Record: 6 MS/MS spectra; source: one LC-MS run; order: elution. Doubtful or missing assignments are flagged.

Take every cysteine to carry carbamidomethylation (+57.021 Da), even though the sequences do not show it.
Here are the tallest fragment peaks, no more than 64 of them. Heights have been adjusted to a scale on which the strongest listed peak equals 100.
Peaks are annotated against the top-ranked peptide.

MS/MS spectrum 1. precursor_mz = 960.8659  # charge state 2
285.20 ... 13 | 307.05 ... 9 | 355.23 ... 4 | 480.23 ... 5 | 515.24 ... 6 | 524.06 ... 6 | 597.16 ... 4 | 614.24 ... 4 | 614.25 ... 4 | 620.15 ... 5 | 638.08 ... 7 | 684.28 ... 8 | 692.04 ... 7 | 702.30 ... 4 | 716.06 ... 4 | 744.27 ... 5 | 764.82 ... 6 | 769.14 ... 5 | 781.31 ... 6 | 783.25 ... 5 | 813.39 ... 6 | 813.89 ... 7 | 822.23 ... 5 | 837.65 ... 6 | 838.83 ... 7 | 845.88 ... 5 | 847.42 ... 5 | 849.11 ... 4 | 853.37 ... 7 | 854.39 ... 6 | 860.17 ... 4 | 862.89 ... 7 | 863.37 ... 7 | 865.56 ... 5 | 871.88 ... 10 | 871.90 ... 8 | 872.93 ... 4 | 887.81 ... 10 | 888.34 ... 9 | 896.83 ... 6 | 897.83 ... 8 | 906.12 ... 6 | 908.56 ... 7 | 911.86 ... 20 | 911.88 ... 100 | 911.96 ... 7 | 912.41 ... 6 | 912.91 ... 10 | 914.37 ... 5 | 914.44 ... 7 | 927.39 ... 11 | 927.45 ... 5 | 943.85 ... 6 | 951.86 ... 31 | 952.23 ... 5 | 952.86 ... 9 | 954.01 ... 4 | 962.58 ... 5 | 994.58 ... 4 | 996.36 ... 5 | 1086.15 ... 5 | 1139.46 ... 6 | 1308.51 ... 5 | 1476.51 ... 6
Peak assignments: 684.28 (y6); 911.88 (precursor-H3PO4++); 951.86 (precursor-H2O++); 1308.51 (b14); 1476.51 (y14)
Match: SSAQADSGSSDDEAAS[+79.9663]EAR
Confidence: speculative
Other contenders: SSAQADSGSS[+79.9663]DDEAASEAR [speculative]; SSAQADSGS[+79.9663]SDDEAASEAR [speculative]; SSAQADS[+79.9663]GSSDDEAASEAR [speculative]
The doubt is over which residue is modified.
Measured neutral mass: 1919.717 Da

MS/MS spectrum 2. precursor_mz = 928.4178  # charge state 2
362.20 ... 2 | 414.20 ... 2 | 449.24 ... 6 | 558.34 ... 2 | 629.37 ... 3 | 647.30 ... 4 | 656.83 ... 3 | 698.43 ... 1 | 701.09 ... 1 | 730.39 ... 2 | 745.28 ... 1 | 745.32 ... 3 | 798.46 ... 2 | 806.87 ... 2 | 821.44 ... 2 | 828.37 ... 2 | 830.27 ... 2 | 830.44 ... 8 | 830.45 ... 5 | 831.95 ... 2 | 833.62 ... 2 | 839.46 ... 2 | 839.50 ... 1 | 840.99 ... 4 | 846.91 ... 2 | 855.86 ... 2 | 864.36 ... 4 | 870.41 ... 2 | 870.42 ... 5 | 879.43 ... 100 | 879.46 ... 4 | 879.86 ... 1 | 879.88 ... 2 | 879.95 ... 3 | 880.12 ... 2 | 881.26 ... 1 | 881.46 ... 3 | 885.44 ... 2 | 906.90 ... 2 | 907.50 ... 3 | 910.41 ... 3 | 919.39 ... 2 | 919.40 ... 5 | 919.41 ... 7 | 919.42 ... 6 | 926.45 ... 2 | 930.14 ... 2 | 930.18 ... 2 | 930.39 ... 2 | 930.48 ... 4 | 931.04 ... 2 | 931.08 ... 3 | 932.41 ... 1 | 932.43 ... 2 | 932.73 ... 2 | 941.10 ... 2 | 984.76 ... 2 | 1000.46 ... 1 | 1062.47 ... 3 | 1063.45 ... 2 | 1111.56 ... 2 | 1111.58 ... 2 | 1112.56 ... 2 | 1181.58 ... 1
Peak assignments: 449.24 (y4); 647.30 (y6-H3PO4); 745.28 (y6); 798.46 (b8-H3PO4); 828.37 (y14++); 879.43 (precursor-H3PO4++); 919.41 (precursor-H2O++); 1111.56 (b10)
Match: LSS[+79.9663]LRASTSKS[+79.9663]ESSQK
Confidence: speculative
Other contenders: LSSLRAS[+79.9663]TSKS[+79.9663]ESSQK [speculative]; LSSLRAST[+79.9663]SKS[+79.9663]ESSQK [speculative]; LS[+79.9663]SLRASTSKS[+79.9663]ESSQK [speculative]
The doubt is over which residue is modified.
Measured neutral mass: 1854.821 Da

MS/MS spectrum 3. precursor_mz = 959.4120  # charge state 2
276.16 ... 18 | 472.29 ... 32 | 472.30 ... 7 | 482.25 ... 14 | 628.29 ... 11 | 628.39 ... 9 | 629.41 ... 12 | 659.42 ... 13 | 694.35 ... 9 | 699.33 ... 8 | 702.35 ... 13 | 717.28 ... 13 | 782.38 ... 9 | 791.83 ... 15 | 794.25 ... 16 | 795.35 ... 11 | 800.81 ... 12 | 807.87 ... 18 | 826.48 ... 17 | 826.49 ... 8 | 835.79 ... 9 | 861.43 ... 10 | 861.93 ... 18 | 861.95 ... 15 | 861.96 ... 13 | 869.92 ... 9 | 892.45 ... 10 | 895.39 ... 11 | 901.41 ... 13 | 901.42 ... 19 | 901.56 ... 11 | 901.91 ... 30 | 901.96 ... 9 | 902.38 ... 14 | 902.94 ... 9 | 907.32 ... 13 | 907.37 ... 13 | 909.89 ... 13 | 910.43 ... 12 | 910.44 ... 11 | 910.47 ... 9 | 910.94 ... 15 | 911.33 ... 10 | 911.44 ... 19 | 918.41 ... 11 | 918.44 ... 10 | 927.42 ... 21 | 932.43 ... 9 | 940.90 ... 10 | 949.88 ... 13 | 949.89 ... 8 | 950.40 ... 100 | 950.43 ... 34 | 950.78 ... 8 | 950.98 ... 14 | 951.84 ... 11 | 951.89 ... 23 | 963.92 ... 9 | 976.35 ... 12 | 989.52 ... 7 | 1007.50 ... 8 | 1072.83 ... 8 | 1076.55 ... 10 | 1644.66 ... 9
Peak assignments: 276.16 (y2); 472.29 (y4); 628.39 (y5); 702.35 (y12++); 826.49 (y7); 910.43 (precursor-H3PO4++); 911.33 (b8); 927.42 (precursor-CH4SO++); 950.40 (precursor-H2O++); 1007.50 (y8)
Match: EM[+15.9949]GT[+79.9663]PLADT[+79.9663]PTRPVTR
Confidence: good
Other contenders: nothing close
Bond coverage: 6 of 15 | Protein's organism: Homo sapiens | Measured neutral mass: 1916.809 Da

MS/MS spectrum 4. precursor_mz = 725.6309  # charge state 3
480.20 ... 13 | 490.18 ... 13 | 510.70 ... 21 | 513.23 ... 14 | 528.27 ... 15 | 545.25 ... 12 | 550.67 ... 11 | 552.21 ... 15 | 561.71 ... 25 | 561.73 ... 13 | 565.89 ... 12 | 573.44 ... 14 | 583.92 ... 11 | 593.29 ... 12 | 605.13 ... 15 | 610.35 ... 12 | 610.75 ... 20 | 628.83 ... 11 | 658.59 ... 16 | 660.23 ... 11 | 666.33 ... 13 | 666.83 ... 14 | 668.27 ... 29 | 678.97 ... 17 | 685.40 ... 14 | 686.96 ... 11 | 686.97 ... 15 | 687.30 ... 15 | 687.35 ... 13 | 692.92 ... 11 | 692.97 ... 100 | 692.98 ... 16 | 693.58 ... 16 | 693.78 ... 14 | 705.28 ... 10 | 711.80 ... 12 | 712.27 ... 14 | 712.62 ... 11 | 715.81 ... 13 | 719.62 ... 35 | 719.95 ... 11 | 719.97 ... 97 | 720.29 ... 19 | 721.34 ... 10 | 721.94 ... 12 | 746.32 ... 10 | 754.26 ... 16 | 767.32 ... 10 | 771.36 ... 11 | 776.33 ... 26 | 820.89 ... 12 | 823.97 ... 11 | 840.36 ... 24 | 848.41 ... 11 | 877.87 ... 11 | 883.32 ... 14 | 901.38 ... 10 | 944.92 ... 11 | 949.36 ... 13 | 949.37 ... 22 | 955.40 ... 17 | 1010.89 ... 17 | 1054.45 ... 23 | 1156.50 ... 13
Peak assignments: 480.20 (y4); 510.70 (b8++); 552.21 (b9-H2O++); 593.29 (y5); 610.75 (b10++); 668.27 (b11++); 692.97 (precursor-H3PO4+++); 719.62 (precursor-H2O+++); 719.95 (precursor-NH3+++); 754.26 (b6); 767.32 (y13-NH3++); 840.36 (y7); 883.32 (b7); 949.37 (b16++); 955.40 (y8); 1054.45 (y9)
Match: RVSS[+79.9663]DEEHTVDSCISDMK
Confidence: tentative
Other contenders: RVS[+79.9663]SDEEHTVDSCISDMK [tentative]
The doubt is over which residue is modified.
Protein's organism: Homo sapiens | Measured neutral mass: 2173.871 Da

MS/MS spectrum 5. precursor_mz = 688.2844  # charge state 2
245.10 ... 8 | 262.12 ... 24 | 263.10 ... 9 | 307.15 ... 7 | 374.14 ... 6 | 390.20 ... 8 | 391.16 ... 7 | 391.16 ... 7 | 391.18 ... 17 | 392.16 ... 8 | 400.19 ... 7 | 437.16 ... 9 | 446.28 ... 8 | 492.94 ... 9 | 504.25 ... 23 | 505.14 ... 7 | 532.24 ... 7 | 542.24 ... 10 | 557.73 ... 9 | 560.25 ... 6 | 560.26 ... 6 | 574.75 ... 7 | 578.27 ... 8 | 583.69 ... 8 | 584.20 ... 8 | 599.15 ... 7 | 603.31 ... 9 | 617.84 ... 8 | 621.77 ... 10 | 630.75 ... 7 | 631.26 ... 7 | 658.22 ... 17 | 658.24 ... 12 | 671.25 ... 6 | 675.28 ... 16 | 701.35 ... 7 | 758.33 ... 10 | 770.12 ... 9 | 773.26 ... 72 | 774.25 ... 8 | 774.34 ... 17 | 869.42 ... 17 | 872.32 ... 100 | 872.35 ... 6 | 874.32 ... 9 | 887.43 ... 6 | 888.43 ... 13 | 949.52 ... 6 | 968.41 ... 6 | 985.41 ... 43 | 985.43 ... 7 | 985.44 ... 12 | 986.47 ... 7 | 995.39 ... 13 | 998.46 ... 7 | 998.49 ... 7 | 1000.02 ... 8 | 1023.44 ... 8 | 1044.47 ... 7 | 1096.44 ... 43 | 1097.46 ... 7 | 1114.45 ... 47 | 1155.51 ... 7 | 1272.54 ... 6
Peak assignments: 245.10 (b2-NH3); 262.12 (b2); 307.15 (y2); 374.14 (b3-NH3); 390.20 (int. FEL); 391.16 (b3); 504.25 (b4); 557.73 (y9++); 560.25 (y5-H3PO4); 603.31 (b5); 631.26 (y10++); 658.22 (y5); 675.28 (y6-H3PO4); 773.26 (y6); 774.34 (y7-H3PO4); 872.32 (y7); 887.43 (y8-H3PO4); 985.41 (y8); 1096.44 (y9-H2O); 1114.45 (y9)
Match: NFELVDSS[+79.9663]PCK
Confidence: good
Other contenders: NFELVDS[+79.9663]SPCK [speculative]
The doubt is over which residue is modified.
Bond coverage: 7 of 10 | Protein's organism: Homo sapiens | Measured neutral mass: 1374.554 Da

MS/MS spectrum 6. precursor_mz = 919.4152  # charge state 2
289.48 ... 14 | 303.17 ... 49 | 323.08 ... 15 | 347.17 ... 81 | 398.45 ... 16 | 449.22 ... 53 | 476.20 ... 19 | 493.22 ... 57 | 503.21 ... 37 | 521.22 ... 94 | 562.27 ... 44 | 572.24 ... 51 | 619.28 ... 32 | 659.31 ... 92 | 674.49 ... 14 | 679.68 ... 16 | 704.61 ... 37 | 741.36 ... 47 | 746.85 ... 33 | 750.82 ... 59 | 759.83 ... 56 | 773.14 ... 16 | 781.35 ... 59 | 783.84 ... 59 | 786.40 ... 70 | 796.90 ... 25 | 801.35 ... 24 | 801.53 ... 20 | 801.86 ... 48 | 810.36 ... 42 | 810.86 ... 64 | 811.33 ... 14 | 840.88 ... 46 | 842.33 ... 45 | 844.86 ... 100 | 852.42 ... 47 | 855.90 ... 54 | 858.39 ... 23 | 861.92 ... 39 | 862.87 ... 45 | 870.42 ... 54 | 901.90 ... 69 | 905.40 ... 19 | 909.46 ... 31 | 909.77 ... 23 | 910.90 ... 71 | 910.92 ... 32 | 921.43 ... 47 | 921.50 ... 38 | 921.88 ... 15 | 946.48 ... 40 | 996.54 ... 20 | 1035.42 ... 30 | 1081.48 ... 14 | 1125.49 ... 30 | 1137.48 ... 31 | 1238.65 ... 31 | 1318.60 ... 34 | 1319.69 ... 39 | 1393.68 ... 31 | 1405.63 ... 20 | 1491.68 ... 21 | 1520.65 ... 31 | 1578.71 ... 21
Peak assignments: 449.22 (y4); 503.21 (b6-H2O); 521.22 (b6); 659.31 (y12++); 750.82 (b15-H2O++); 759.83 (b15++); 786.40 (y7); 801.35 (b16-H2O++); 810.36 (b16++); 810.86 (b16++ M+1); 844.86 (b17-H2O++); 870.42 (precursor-H3PO4++); 910.90 (precursor-NH3++); 996.54 (y9); 1393.68 (y14-H3PO4); 1491.68 (y14); 1578.71 (y15)
Match: SATSSSPGS[+79.9663]PLHSLETSL
Confidence: fair
Other contenders: SATSSSPGS[+79.9663]PIHSLETSL [speculative]
Leucine and isoleucine cannot be told apart here.
Measured neutral mass: 1836.816 Da

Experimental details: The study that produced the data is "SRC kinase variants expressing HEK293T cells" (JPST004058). The biological material was derived from Homo sapiens. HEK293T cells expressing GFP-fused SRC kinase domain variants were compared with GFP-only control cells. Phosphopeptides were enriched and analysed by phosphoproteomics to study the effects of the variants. Sample conditions: strain: HEK293T; material: cell lysate; extract: TiO2 phosphopeptide enrichment; genotype: GFP only (control). Peptides were generated by digestion with trypsin.